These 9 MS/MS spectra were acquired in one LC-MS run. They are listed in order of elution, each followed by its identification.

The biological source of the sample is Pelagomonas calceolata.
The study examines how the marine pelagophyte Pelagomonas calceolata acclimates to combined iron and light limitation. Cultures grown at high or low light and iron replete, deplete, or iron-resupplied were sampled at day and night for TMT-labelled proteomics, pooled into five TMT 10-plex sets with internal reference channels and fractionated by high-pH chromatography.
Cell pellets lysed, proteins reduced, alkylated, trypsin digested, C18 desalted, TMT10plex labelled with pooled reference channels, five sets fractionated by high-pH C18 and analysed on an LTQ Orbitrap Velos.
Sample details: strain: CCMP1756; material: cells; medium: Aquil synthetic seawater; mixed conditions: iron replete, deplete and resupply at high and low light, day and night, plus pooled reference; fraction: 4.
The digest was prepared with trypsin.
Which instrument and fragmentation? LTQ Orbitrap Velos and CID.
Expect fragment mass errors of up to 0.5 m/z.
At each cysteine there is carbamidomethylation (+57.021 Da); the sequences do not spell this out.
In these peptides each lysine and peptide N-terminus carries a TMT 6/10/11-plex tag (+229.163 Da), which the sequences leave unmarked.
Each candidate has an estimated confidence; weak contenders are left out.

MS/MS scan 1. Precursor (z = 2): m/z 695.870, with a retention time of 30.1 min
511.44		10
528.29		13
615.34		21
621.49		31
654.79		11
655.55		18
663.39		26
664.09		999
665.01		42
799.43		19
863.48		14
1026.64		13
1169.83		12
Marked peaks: 663.39 -> b4; 615.34 -> y5; 863.48 -> b6; 528.29 -> y4
Assignment: AM(+15.99)QSISPQQR
Confidence in the match: very likely
Modified residues: oxidation on M2
Chemical formula: C54[13C]4H100N17[15N]O19S
Matched intensity: 6%

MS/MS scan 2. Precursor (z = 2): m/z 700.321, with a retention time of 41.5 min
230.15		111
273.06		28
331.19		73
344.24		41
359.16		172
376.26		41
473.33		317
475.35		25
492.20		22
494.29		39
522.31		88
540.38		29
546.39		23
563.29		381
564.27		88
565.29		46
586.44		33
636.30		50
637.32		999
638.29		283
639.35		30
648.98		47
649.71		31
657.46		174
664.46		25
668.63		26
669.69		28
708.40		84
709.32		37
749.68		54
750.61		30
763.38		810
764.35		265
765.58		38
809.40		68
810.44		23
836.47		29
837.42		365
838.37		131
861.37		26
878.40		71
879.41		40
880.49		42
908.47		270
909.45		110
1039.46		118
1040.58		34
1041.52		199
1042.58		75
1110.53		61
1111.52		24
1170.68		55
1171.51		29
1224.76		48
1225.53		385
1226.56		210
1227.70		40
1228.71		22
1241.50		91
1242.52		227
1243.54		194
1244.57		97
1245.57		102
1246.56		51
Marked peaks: 637.32 -> b3; 763.38 -> y7; 1225.53 -> b9; 563.29 -> y5; 837.42 -> b5; 638.29 -> b3 iso1; 908.47 -> b6; 764.35 -> y7 iso1; 1226.56 -> b9 iso1; 1041.52 -> y9; 359.16 -> b1; 838.37 -> b5 iso1; 1039.46 -> b7; 909.45 -> b6 iso1; 564.27 -> y5 iso1; 522.31 -> b2; 708.40 -> b4; 1042.58 -> y9 iso1; 331.19 -> a1; 878.40 -> y8; 809.40 -> a5; 1110.53 -> b8; 880.49 -> a6; 344.24 -> y3-NH3; 879.41 -> y8 iso1; 494.29 -> a2; 709.32 -> b4 iso1; 1040.58 -> b7 iso1; 861.37 -> y8-NH3; 1111.52 -> b8 iso1; 492.20 -> y4
Assignment: EYDAEAMADR
Confidence in the match: near certain
Modified residues: only the fixed ones
Chemical formula: C55[13C]4H91N14[15N]O22S
Matched intensity: 72%

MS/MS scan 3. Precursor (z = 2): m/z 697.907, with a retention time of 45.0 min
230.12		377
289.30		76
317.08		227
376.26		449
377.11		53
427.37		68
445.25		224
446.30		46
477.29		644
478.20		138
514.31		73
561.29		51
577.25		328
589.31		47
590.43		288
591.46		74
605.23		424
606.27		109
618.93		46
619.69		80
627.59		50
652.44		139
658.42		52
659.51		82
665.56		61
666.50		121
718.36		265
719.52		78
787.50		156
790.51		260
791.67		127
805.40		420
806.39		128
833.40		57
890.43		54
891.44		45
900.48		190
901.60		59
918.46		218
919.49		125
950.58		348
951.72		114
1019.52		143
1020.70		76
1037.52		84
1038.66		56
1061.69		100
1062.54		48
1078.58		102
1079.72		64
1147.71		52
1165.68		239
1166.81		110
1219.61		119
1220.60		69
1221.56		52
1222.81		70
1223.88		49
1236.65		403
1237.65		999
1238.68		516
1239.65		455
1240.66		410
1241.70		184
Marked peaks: 477.29 -> y2; 376.26 -> y1; 605.23 -> b3; 805.40 -> b5; 950.58 -> y6; 577.25 -> a3; 590.43 -> y3; 718.36 -> b4; 790.51 -> y5; 317.08 -> b1; 445.25 -> b2; 918.46 -> b6; 900.48 -> b6-H2O; 1019.52 -> b7; 478.20 -> y2 iso1; 806.39 -> b5 iso1; 791.67 -> y5 iso1; 919.49 -> b6 iso1; 951.72 -> y6 iso1; 606.27 -> b3 iso1; 1078.58 -> y7; 719.52 -> b4 iso1; 289.30 -> a1; 1020.70 -> b7 iso1; 591.46 -> y3 iso1; 427.37 -> b2-H2O; 1079.72 -> y7 iso1; 890.43 -> a6; 377.11 -> y1 iso1; 446.30 -> b2 iso1
Assignment: SQCLSITK
Confidence in the match: near certain
Modified residues: only the fixed ones
Chemical formula: C54[13C]8H109N13[15N]2O18S
Matched intensity: 52%

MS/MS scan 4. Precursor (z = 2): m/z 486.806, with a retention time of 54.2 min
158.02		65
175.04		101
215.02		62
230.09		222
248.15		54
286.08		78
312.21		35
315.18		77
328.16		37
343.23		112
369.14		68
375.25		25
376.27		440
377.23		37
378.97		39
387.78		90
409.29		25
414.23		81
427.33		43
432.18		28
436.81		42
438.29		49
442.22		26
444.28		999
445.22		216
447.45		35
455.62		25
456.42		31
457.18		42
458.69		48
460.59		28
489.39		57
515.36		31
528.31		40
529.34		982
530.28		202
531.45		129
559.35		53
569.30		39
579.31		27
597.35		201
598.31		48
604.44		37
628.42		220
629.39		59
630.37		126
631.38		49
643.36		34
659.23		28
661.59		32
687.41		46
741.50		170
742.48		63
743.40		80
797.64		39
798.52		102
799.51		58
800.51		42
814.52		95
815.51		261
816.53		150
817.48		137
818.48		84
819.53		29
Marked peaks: 444.28 -> y4; 529.34 -> b3; 628.42 -> b4; 445.22 -> y4 iso1; 530.28 -> b3 iso1; 741.50 -> b5; 630.37 -> y6; 343.23 -> b1; 798.52 -> b6; 175.04 -> y1; 414.23 -> b2; 315.18 -> a1; 742.48 -> b5 iso1; 629.39 -> b4 iso1; 799.51 -> b6 iso1; 559.35 -> y5; 631.38 -> y6 iso1; 427.33 -> y4-NH3
Assignment: LADVLGR
Confidence in the match: near certain
Modified residues: only the fixed ones
Chemical formula: C40[13C]4H78N11[15N]O12
Matched intensity: 53%

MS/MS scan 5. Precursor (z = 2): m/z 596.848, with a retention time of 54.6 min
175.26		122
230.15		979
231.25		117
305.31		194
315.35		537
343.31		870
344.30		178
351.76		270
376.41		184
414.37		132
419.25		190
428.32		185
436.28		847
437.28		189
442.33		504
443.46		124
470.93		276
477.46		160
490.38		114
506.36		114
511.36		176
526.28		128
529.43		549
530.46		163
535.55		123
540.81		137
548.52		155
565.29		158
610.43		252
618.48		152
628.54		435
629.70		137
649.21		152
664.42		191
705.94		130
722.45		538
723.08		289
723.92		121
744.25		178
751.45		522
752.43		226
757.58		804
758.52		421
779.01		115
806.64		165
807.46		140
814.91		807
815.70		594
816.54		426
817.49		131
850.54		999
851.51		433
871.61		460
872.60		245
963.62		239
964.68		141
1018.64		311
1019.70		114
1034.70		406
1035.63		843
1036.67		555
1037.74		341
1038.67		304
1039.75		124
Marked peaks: 850.54 -> y7; 343.31 -> b1; 436.28 -> y3; 757.58 -> b5; 529.43 -> b3; 315.35 -> a1; 751.45 -> y6; 442.33 -> b2; 871.61 -> b6; 628.54 -> b4; 851.51 -> y7 iso1; 758.52 -> b5 iso1; 1018.64 -> b7; 610.43 -> b4-H2O; 872.60 -> b6 iso1; 752.43 -> y6 iso1; 664.42 -> y5; 419.25 -> y3-NH3; 437.28 -> y3 iso1; 376.41 -> y6^2; 511.36 -> b3-H2O; 530.46 -> b3 iso1; 565.29 -> y4; 629.70 -> b4 iso1; 414.37 -> a2; 443.46 -> b2 iso1; 175.26 -> y1; 1019.70 -> b7 iso1
Assignment: LVSVENFR
Confidence in the match: near certain
Modified residues: only the fixed ones
Chemical formula: C51[13C]4H90N13[15N]O15
Matched intensity: 51%

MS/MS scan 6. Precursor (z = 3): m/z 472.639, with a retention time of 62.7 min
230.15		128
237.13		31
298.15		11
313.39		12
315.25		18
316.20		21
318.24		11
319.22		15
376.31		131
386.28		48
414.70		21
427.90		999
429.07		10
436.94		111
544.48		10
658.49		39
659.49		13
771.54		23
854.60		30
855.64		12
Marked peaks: 427.90 -> b6-H2O^2; 376.31 -> y1; 436.94 -> b6^2; 658.49 -> b4; 237.13 -> y2^2; 854.60 -> b6-H2O; 771.54 -> b5; 659.49 -> b4 iso1; 855.64 -> b6-H2O iso1; 544.48 -> y3
Assignment: ALPFLTAPK
Confidence in the match: very likely
Modified residues: only the fixed ones
Chemical formula: C63[13C]8H116N12[15N]2O15
Matched intensity: 83%

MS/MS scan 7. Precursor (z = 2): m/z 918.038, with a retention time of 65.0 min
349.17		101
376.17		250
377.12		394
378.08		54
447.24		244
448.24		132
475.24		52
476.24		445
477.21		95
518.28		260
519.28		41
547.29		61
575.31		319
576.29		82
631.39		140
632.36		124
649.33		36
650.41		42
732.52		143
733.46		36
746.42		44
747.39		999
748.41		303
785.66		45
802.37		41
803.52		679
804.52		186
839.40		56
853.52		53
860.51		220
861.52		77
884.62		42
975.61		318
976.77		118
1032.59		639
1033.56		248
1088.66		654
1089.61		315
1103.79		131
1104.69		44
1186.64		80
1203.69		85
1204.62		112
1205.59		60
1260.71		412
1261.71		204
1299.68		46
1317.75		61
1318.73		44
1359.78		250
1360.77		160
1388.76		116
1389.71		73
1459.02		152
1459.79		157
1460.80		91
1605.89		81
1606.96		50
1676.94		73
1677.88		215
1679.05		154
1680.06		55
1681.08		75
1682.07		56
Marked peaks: 747.39 -> b5; 803.52 -> y6; 1088.66 -> y9; 1032.59 -> b8; 476.24 -> b2; 1260.71 -> y11; 377.12 -> b1; 575.31 -> b3; 975.61 -> y8; 1089.61 -> y9 iso1; 748.41 -> b5 iso1; 518.28 -> y3; 376.17 -> y1; 1359.78 -> y12; 1033.56 -> b8 iso1; 447.24 -> y2; 860.51 -> b6; 1261.71 -> y11 iso1; 804.52 -> y6 iso1; 1360.77 -> y12 iso1; 1459.79 -> b13; 1459.02 -> y13; 732.52 -> y5; 631.39 -> y4; 632.36 -> b4; 976.77 -> y8 iso1; 1388.76 -> b12; 1204.62 -> b10; 349.17 -> a1; 477.21 -> b2 iso1; 1460.80 -> b13 iso1; 1203.69 -> y10; 576.29 -> b3 iso1; 1186.64 -> b10-H2O or y10-NH3; 861.52 -> b6 iso1; 1389.71 -> b12 iso1; 547.29 -> a3; 1317.75 -> b11; 1205.59 -> b10 iso1; 378.08 -> b1 iso1; 1299.68 -> b11-H2O; 1318.73 -> b11 iso1; 519.28 -> y3 iso1; 733.46 -> y5 iso1
Assignment: FVVGDLGDATLAAK
Confidence in the match: near certain
Modified residues: only the fixed ones
Chemical formula: C78[13C]8H141N17[15N]2O24
Matched intensity: 87%

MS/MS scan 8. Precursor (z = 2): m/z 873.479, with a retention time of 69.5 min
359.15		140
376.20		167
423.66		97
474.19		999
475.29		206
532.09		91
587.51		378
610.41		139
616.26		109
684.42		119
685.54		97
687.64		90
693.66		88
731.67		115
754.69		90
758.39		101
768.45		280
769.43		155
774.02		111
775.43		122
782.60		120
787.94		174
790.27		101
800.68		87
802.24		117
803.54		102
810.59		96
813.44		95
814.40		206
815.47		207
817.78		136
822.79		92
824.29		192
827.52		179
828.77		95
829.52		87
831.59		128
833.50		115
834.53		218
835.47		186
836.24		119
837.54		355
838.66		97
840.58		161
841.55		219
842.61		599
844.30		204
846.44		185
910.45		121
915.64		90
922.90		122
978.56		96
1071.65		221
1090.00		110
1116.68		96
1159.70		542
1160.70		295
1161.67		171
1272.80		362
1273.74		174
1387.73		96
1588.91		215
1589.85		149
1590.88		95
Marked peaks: 474.19 -> b2; 1159.70 -> y8; 587.51 -> b3; 1272.80 -> y9; 1160.70 -> y8 iso1; 768.45 -> y5; 475.29 -> b2 iso1; 1273.74 -> y9 iso1; 376.20 -> y1; 769.43 -> y5 iso1; 359.15 -> b1; 610.41 -> y3; 831.59 -> b5; 684.42 -> b4; 978.56 -> b6; 1387.73 -> y10; 813.44 -> b5-H2O; 532.09 -> y7^2; 915.64 -> y6
Assignment: EDLPFFGTSFK
Confidence in the match: near certain
Modified residues: only the fixed ones
Chemical formula: C78[13C]8H126N14[15N]2O22
Matched intensity: 40%

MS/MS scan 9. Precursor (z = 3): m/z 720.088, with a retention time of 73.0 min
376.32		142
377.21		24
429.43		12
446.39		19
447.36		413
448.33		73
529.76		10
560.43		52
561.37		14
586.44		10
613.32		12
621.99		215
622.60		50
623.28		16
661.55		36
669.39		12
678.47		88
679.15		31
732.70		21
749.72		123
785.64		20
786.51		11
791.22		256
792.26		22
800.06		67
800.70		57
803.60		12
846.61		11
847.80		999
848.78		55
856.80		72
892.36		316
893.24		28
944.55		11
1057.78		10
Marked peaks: 847.80 -> b15-H2O^2; 447.36 -> y2; 892.36 -> b16^2; 791.22 -> b14-H2O^2; 621.99 -> b10^2; 376.32 -> y1; 749.72 -> b13^2; 678.47 -> b11^2; 448.33 -> y2 iso1; 856.80 -> b15^2; 800.06 -> b14^2; 560.43 -> y3; 661.55 -> y4; 377.21 -> y1 iso1; 732.70 -> y5; 561.37 -> y3 iso1; 803.60 -> y6; 944.55 -> b7
Assignment: TAQVEGELNALAATLAK
Confidence in the match: near certain
Modified residues: only the fixed ones
Chemical formula: C89[13C]8H166N22[15N]2O30
Matched intensity: 88%